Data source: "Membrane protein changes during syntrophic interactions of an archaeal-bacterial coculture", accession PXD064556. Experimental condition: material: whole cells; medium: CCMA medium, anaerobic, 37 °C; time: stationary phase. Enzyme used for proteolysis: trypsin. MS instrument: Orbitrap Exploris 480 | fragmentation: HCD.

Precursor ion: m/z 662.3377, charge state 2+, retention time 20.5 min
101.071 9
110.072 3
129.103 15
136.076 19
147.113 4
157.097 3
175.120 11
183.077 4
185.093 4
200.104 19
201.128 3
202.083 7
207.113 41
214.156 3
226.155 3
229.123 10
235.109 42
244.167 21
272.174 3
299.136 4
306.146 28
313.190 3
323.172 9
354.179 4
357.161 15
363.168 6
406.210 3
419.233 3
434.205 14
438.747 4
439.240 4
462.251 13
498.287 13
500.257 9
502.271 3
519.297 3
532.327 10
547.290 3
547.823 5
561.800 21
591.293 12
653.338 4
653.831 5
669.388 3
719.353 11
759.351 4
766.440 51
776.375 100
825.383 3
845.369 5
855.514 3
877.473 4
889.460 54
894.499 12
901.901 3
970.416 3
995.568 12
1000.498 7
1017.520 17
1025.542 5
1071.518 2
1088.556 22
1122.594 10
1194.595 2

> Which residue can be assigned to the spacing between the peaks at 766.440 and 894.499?
gap=128.059; residue=glutamine (Q); residue mass=128.059

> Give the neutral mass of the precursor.
Result 1322.661 Da; calc: (m/z − 1.00728) × 2.

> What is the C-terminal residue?
R, that is, arginine.

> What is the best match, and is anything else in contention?
SNPMQPHPLFR
Estimated confidence: very high, 98%
Next best: none in contention

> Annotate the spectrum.
175.12 y1 +R, 532.33 y4 +PLF, 669.39 y5 +H, 766.44 y6 +P, 894.50 y7 +Q, 1025.54 y8 +M, 1122.59 y9 +P, 561.80 y9^2, 202.08 b2 +SN, 299.14 b3 +P, 877.47 y7-NH3, 439.24 y7-NH3^2, 653.34 precursor-H2O^2, 653.83 precursor-NH3^2, 357.16 int PMQ, 101.07 imm(Q), 110.07 imm(H)
Looks chimeric with: AYAQIGQEGVMR/2 at m/z 661.83, with 235.11 b2, 306.15 b3, 434.21 b4, 462.25 y4, 547.29 b5, 591.29 y5, 719.35 y6, 776.38 y7, 889.46 y8, 1017.52 y9, 1088.56 y10